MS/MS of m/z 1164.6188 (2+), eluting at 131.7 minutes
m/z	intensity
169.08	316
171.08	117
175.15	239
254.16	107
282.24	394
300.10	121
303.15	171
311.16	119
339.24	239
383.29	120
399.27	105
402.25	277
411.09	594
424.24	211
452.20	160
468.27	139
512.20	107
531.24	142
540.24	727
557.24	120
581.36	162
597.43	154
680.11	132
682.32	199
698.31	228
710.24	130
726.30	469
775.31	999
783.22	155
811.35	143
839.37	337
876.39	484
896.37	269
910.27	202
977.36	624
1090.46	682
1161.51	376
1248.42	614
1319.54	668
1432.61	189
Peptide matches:
* GIPALEEWLASALTTPFEVQR (confidence 0.99)
Monoisotopic mass: 2327.2161 Da
Explained intensity: 60%
Backbone bonds with an ion: 16 of 20
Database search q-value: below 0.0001
Measured neutral mass: 2327.223 Da
Fragment ions: b2 = 171.08, y1 = 175.15, y2 = 303.15, a4 = 311.16, b4 = 339.24, y3 = 402.25, a5 = 424.24, b5 = 452.20, y4 = 531.24, b6 or y10²⁺ = 581.36, a7 = 682.32, b7 = 710.24, y6 = 775.31, y7 = 876.39, b8 = 896.37, y8 = 977.36, y9 = 1090.46, y10 = 1161.51, y11 = 1248.42, y12 = 1319.54, y13 = 1432.61

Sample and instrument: The sample under study is from Salmonella phage SPN3US. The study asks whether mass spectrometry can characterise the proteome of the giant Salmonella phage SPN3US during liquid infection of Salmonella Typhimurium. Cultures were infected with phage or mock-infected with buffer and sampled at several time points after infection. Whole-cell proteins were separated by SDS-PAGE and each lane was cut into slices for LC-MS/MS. Conditions of this sample: material: cells; medium: M9CA medium with glucose. Cleavage enzyme: trypsin. The peptides were measured on Orbitrap Fusion Lumos. Expect fragment mass errors of up to 0.5 m/z.